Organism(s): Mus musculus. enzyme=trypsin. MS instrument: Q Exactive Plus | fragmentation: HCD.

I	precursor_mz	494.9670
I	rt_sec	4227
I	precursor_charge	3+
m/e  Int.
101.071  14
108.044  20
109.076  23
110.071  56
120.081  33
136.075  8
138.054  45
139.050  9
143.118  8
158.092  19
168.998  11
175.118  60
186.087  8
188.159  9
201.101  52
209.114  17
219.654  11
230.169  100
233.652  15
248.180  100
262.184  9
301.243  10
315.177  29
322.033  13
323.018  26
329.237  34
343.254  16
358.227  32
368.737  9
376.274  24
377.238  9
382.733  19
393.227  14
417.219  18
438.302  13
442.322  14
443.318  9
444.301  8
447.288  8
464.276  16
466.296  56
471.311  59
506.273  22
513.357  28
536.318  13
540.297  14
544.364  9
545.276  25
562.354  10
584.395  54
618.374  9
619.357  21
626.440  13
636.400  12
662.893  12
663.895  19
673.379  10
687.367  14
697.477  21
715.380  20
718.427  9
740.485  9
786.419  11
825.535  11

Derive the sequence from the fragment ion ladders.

Precursor neutral mass is 1481.879 Da (m/z 494.9670, charge state 3+).

y series read C-terminus first; origin at water plus a proton (19.018):
y1 175.118: +156.100 = R
y 417.219: +242.101 = perhaps N + Q (order unknown)
y 545.276: +128.057 = Q
y 715.380: +170.104 = perhaps A + V, or G + L/I (order unknown)
y 786.419: +71.039 = A
Whole peptide (MH+) minus the last y ion: 696.47 = a gap that this step does not resolve

b ions in order from the N-terminus, measured from a proton (1.007):
b1 358.227: +357.220 = Q with the terminal +229.16
b2 471.311: +113.084 = L/I
b3 584.395: +113.084 = L/I
b4 697.477: +113.082 = L/I
b 825.535: +128.058 = perhaps Q, or A + G (order unknown)

From b 825.535, y 715.380 and the neutral mass: 57.02 = G
From b 825.535, y 545.276 and the neutral mass: 113.08 = L/I

Partial sequence: [TMT6plex]-QLLLAGLQ<gap 242.101>R. Read L as L or I.

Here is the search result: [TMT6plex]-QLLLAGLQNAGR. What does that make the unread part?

242.101 Da is NAG, whose residues add up to 242.102.
Calculated mass 1481.888 Da; observed 1481.879 Da.

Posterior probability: 0.99
Peak identities:
101.071 immonium Q
158.092 y1-NH3
175.118 y1
209.114 y4++
230.169 whole tag
358.227 b1
417.219 y4
443.318 a2
471.311 b2
545.276 y5
584.395 b3
697.477 b4
715.380 y7
786.419 y8
825.535 b6